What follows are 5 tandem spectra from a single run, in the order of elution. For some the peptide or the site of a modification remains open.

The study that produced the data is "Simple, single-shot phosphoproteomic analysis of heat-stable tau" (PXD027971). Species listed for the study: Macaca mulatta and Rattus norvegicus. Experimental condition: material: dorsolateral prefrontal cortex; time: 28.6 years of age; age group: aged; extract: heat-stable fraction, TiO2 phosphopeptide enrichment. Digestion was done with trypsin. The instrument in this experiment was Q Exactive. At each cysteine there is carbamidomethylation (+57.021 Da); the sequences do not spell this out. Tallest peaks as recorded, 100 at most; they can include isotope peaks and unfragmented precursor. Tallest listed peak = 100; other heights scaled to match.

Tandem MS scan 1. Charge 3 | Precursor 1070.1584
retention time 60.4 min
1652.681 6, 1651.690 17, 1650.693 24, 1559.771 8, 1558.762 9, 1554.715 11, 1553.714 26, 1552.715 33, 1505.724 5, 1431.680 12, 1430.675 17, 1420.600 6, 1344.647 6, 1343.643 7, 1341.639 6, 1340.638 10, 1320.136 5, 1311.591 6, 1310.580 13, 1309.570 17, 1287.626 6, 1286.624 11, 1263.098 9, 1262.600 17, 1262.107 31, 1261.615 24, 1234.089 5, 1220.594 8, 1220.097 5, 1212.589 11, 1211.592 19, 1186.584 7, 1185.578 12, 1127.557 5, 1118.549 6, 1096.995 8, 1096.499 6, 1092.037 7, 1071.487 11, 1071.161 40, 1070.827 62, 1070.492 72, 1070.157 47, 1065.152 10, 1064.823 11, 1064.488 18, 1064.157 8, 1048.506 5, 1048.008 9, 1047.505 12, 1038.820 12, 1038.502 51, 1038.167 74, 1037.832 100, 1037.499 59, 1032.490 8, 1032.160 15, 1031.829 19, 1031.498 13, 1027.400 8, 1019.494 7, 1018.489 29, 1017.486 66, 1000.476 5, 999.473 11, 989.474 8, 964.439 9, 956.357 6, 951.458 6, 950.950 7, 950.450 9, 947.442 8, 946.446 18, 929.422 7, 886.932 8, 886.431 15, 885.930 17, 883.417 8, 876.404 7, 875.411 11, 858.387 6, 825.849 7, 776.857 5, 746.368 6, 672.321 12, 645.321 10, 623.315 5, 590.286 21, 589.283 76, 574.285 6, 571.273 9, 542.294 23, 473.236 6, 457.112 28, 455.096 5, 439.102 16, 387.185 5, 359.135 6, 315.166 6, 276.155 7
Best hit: KGEGTTATEAAPATGSKPDEPGKAGET[Phospho]PSEEK
Confidence: 99%
Molecular formula: C129H211N36O57P | Monoisotopic mass: 3207.4456 Da | Mass error: +2.4 ppm | Organism: Macaca mulatta | Measured neutral mass: 3207.453 Da | Order not shown by the fragments: K1-E3, G4-T5, P12-A13, P18-D19, P21-K23, G25-E26, P28-E30, E31-K32
Identified fragments: precursor-H3PO4+++ 13C 1037.832, y(5) 589.283, precursor-H3PO4+++ 13C2 1038.167, precursor+++ 13C 1070.492, b(11) 1017.486, precursor+++ 13C2 1070.827, precursor-H3PO4+++ 1037.499, precursor-H3PO4+++ 13C3 1038.502, precursor+++ 1070.157, precursor+++ 13C3 1071.161, y(15)-H3PO4 1552.715, b(27)-H3PO4++ 13C 1262.107, b(11) 13C 1018.489, y(15)-H3PO4 13C 1553.714, b(27)-H3PO4++ 1261.615, y(15) 1650.693, int(PATGSK) 542.294, y(5) 13C 590.286, y(12)-H3PO4 1211.592, precursor-NH3+++ 1064.488, b(10) 946.446, b(16) 1430.675, y(12) 1309.570, b(27)-H3PO4++ 13C2 1262.600, b(19)++ 885.930, y(15) 13C 1651.690, b(19)++ 13C 886.431, y(12) 13C 1310.580, b(13) 1185.578, b(15)++ 672.321, b(16) 13C 1431.680, y(21)-H3PO4++ 1047.505, b(11)-H2O 999.473, y(15)-H3PO4 13C2 1554.715, b(9) 875.411, b(14) 1286.624, precursor-NH3+++ 13C 1064.823, y(12)-H3PO4 13C 1212.589, y(13)-H3PO4 1340.638, b(7) 645.321, precursor-NH3+++ 13C2 1065.152, b(20)++ 950.450, y(5)-H2O 571.273, b(27)-H3PO4++ 13C3 1263.098, y(21)-H3PO4++ 13C 1048.008, b(17) 1558.762, b(10) 13C 947.442, precursor-H2O+++ 1064.157, y(9) 1027.400, y(21)++ 13C 1096.995, b(26)++ 13C 1220.594, b(17) 13C 1559.771, b(19)++ 13C2 886.932, b(15) 1343.643, y(2) 276.155, b(10)-NH3 929.422, b(20)++ 13C 950.950, b(13) 13C 1186.584, y(15)++ 825.849, b(11) 13C2 1019.494, y(15) 13C2 1652.681, y(8) 956.357, b(3) 315.166, y(21)++ 1096.499, b(14) 13C 1287.626, y(13)-H2O 1420.600, y(13)-H3PO4 13C 1341.639, b(5) 473.236, b(8) 746.368, b(20)++ 13C2 951.458, b(9)-NH3 858.387, y(12) 13C2 1311.591, b(6) 574.285, b(24)-NH3++ 1118.549, b(15) 13C 1344.647, y(15)-H3PO4++ 776.857, b(26)++ 1220.097, b(11)-H2O 13C 1000.476, y(21)-H3PO4++ 13C2 1048.506, y(3)-H2O 387.185

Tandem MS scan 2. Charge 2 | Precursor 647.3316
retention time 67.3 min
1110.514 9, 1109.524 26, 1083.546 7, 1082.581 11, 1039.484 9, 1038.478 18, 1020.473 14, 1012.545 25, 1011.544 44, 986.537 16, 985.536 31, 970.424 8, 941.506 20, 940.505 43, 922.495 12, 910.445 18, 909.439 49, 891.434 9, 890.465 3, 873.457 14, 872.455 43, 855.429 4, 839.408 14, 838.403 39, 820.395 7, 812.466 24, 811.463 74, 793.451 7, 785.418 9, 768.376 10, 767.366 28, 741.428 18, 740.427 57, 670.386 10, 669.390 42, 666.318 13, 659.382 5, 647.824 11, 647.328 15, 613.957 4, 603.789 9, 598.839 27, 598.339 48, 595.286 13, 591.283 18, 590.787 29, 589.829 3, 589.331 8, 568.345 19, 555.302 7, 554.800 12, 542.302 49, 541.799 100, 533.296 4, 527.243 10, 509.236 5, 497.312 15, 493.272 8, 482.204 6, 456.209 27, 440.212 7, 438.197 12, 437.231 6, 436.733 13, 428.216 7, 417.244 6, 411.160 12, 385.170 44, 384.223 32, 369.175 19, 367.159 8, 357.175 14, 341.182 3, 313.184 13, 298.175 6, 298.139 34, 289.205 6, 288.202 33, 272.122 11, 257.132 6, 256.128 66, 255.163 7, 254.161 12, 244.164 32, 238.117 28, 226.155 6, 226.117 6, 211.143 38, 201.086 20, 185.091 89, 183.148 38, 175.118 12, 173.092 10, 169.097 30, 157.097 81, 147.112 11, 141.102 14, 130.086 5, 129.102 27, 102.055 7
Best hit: IPLSGS[Phospho]NKEIR
Confidence: 75%
Not ruled out: IPLS[Phospho]GSNKEIR (confidence 25%)
The peaks do not settle the modification site.
Measured neutral mass: 1292.649 Da
Identified fragments (best match): y(10)-H3PO4++ 541.799, y(10)-H3PO4++ 13C 542.302, precursor-H3PO4++ 598.339, y(8)-H3PO4 872.455, b(2) 211.143, a(2) 183.148, y(2) 288.202, y(9)-H3PO4 985.536, y(10)++ 590.787, precursor-H3PO4++ 13C 598.839, y(10)++ 13C 591.283, y(9)-H3PO4 13C 986.537, precursor++ 647.328, y(8)-H3PO4 13C 873.457, y(8)-H3PO4++ 436.733, y(1) 175.118, y(10)-H3PO4 1082.581, precursor++ 13C 647.824, y(7)-H3PO4 785.418, y(9)-H3PO4++ 493.272, y(8) 970.424, imm. E 102.055, y(8)-H3PO4++ 13C 437.231, y(3) 417.244, int(PLS) 298.175, y(2) 13C 289.205, y(5) 659.382

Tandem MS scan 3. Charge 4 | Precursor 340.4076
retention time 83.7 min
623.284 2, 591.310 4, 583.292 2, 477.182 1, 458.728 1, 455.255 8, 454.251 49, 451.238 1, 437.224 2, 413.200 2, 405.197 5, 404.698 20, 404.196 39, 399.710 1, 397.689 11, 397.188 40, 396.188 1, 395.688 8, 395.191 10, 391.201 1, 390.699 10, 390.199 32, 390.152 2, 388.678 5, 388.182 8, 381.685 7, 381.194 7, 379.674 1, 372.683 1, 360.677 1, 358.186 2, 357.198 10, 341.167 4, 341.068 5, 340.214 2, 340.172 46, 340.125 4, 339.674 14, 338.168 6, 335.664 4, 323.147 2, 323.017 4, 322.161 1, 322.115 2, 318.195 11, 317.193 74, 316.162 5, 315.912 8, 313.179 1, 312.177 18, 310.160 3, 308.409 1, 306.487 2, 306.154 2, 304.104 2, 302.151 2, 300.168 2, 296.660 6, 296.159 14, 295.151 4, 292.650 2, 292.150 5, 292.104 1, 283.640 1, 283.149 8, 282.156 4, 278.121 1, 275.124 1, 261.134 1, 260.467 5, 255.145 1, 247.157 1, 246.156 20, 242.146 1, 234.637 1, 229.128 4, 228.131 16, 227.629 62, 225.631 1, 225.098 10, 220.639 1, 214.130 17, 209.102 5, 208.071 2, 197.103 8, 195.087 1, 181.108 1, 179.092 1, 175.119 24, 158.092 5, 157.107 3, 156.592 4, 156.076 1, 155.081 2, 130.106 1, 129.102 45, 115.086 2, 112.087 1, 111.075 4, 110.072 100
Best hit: RGS[Phospho]GKDSHHAAR
Confidence: 98%
Molecular formula: C50H84N23O20P | Monoisotopic mass: 1357.6001 Da | Mass error: +0.9 ppm | Measured neutral mass: 1357.601 Da | Order not shown by the fragments: R1-G2, S3-K5, D6-S7
Identified fragments: imm. H 110.072, y(3) 317.193, y(4)++ 227.629, y(4) 454.251, y(7)++ 397.188, b(8)-H3PO4++ 404.196, y(1) 175.119, b(8)-H3PO4++ 13C 404.698, y(2) 246.156, b(2) 214.130, y(4)++ 13C 228.131, y(5)++ 296.159, y(3) 13C 318.195, y(7)++ 13C 397.689, int(SH) 225.098, precursor-H3PO4++++ 315.912, b(2)-NH3 197.103, y(4) 13C 455.255, b(3)-H3PO4 283.149, y(7)-H2O++ 388.182, y(5)++ 13C 296.660, b(6)-H3PO4++ 292.150, y(7)-NH3++ 388.678, y(1)-NH3 158.092, int(HA) 209.102, b(8)-H3PO4++ 13C2 405.197, precursor-H3PO4++++ 13C 316.162, y(2)-NH3 229.128, y(5) 591.310, int(DSH) 340.125, b(7)-H3PO4++ 335.664, imm. H 13C 111.075, y(1)-H2O 157.107, int(DSH-H2O) 322.115, y(3)-NH3 300.168, b(6)-H3PO4 583.292, y(4)-NH3 437.224, b(6)-H3PO4++ 13C 292.650, int(HA-CO) 181.108, y(2) 13C 247.157, int(HH) 275.124, b(5)-H3PO4++ 234.637, imm. R-NH3 112.087, int(DSHH) 477.182

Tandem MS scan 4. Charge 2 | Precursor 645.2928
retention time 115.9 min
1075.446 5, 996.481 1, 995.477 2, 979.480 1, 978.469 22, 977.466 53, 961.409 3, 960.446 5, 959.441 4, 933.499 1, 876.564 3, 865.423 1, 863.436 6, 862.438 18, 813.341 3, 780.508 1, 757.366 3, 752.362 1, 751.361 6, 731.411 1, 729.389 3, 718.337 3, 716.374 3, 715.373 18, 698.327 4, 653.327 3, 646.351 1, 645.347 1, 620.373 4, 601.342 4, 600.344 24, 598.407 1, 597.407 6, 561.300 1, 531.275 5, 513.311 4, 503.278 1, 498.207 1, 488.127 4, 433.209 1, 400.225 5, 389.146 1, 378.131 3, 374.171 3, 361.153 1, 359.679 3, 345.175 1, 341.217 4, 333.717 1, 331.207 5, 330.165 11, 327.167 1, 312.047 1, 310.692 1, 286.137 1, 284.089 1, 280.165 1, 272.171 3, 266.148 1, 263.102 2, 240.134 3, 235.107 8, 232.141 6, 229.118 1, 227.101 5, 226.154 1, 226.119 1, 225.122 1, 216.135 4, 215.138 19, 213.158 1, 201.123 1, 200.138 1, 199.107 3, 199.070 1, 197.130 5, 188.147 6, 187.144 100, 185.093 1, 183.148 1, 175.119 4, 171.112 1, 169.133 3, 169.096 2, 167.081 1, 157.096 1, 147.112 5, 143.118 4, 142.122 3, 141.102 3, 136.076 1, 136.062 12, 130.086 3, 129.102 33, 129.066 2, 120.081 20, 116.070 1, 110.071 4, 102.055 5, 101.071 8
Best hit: TIDFDSLS[Phospho]VGR
Confidence: 99%
Molecular formula: C52H85N14O22P | Monoisotopic mass: 1288.5700 Da | Mass error: +0.8 ppm | Measured neutral mass: 1288.571 Da | Order not shown by the fragments: T1-I2, S6-L7
Identified fragments: a(2) 187.144, y(9)-H3PO4 977.466, int(VG-CO) 129.102, y(6)-H3PO4 600.344, y(9)-H3PO4 13C 978.469, imm. F 120.081, b(2) 215.138, y(7)-H3PO4 715.373, y(8)-H3PO4 862.438, b(3) 330.165, int(DF-CO) 235.107, a(2) 13C 188.147, y(8)-H3PO4 13C 863.436, y(2) 232.141, y(3) 331.207, y(9) 1075.446, b(2)-H2O 197.130, y(4)-H3PO4 400.225, y(6) 698.327, y(5)-H3PO4 513.311, y(1) 175.119, int(DFD) 378.131, y(7) 813.341, y(7)-H3PO4 13C 716.374, int(DF) 263.102, y(9)-H3PO4 13C2 979.480, int(SL) 201.123, y(4) 498.207, int(VG) 157.096, int(ID) 229.118

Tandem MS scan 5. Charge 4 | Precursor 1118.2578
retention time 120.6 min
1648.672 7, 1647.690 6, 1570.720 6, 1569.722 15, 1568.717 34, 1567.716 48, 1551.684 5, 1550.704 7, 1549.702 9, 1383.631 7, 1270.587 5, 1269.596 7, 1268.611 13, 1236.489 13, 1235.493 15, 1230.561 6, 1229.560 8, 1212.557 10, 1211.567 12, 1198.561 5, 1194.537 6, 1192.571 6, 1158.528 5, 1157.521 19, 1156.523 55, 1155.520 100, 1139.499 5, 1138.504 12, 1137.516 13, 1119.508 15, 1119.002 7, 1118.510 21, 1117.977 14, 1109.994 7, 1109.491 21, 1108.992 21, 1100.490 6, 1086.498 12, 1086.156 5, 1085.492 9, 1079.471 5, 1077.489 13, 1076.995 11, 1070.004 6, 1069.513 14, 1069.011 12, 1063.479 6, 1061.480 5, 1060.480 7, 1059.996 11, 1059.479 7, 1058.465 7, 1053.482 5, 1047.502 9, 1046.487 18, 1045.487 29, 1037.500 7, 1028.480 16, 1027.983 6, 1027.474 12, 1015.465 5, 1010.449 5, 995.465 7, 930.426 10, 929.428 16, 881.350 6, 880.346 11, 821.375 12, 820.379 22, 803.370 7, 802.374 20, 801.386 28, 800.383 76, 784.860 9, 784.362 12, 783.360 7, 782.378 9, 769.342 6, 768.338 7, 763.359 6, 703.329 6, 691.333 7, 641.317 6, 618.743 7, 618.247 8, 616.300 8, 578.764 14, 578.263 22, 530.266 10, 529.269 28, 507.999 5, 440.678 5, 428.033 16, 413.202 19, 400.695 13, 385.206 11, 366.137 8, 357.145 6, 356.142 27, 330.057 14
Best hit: EFQTGKEPQPS[Phospho]PPAQETGYSTLAQSYPSDLPEEPSSPQER
Confidence: 40%
Not ruled out: EFQTGKEPQPSPPAQETGYS[Phospho]TLAQSYPSDLPEEPSSPQER (confidence 15%); EFQTGKEPQPSPPAQETGYSTLAQS[Phospho]YPSDLPEEPSSPQER (confidence 10%); EFQTGKEPQPSPPAQET[Phospho]GYSTLAQSYPSDLPEEPSSPQER (confidence 10%)
The peaks do not settle the modification site.
Measured neutral mass: 4469.002 Da
Identified fragments (best match): y(10) 1155.520, y(7) 800.383, y(10) 13C 1156.523, y(14) 1567.716, y(14) 13C 1568.717, b(9) 1045.487, y(7) 13C 801.386, y(4) 529.269, int(PEE) 356.142, y(10)++ 578.263, b(7) 820.379, b(7)-H2O 802.374, int(PSDL) 413.202, y(10) 13C2 1157.521, b(9) 13C 1046.487, y(8) 929.428, y(14) 13C2 1569.722, y(10)++ 13C 578.764, y(11) 1268.611, y(7)++ 400.695, y(10)-H2O 1137.516, y(14)++ 784.362, b(11)-H3PO4 1211.567, y(10)-NH3 1138.504, b(7) 13C 821.375, b(9)-H2O 1027.474, y(8) 13C 930.426, y(7)-H2O 782.378, y(14)-H2O 1549.702, y(14)++ 13C 784.860, y(5) 616.300, y(12) 1383.631, y(9) 1058.465, y(7)-NH3 783.360, y(14)-H2O 13C 1550.704, b(6) 691.333, y(14) 13C3 1570.720, y(6) 703.329, int(PEE) 13C 357.145, y(10)-NH3 13C 1139.499, y(10) 13C3 1158.528